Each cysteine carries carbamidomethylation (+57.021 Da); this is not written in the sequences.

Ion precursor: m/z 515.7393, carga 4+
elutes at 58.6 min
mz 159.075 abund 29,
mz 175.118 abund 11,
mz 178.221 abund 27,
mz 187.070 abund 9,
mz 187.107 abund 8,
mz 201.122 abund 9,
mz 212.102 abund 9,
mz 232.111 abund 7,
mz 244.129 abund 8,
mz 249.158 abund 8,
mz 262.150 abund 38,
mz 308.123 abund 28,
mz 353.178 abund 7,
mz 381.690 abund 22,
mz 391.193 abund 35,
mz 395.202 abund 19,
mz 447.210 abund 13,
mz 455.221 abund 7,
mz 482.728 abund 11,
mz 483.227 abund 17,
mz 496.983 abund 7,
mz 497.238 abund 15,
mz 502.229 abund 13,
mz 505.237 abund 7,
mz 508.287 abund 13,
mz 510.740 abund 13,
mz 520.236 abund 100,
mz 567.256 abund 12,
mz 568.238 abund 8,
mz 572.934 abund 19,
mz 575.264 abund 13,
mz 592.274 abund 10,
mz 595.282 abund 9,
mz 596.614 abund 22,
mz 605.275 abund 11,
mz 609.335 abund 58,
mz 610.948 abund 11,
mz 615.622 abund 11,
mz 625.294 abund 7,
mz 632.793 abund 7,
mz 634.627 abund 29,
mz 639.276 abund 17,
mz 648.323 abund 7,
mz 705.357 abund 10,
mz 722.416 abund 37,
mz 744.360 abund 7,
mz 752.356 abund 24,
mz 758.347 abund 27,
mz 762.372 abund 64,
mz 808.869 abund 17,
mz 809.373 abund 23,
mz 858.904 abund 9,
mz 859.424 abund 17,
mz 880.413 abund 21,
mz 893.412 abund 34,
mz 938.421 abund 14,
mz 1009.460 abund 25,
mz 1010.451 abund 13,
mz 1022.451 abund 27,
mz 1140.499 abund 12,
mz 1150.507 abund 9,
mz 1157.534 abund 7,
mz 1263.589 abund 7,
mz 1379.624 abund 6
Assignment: GTADVTHDLQEMK(gg)EESR - 99%
Molecular formula: C82H134N26O34S; Mass error: +0.2 ppm; Explained intensity: 50%; Bond coverage: 13 of 16; Protein match: Solute carrier family 2, facilitated glucose transporter member 1 (SLC2A1, P11166); Residues: 233-249; Taxon: Homo sapiens; Neutral mass: 2058.928 Da; Order not shown by the fragments: G1-T2, D4-V5, H7-D8
Assignments:
* 175.118 = y1
* 262.150 = y2
* 391.193 = y3
* 520.236 = y4
* 762.372 = y5
* 381.690 = y5^2
* 893.412 = y6
* 447.210 = y6^2
* 1022.451 = y7
* 1150.507 = y8
* 1263.589 = y9
* 758.347 = y11^2
* 808.869 = y12^2
* 610.948 = y14^3
* 634.627 = y15^3
* 159.075 = b2
* 502.229 = y4-H2O
* 744.360 = y5-H2O
* 212.102 = b3-H2O
* 510.740 = b10-H2O^2
* 575.264 = b11-H2O^2
* 187.070 = int AD
* 201.122 = int VT
* 809.373 = y12^2+i

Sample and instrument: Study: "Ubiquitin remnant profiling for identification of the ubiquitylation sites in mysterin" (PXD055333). Organism of origin: Homo sapiens. Recorded for this sample: strain: HEK293T; material: cells; genotype: mysterin wild type overexpression; extract: K-ε-GG ubiquitin remnant peptide enrichment. For digestion, trypsin was used. Instrument = Orbitrap Fusion Lumos; fragmentation = HCD.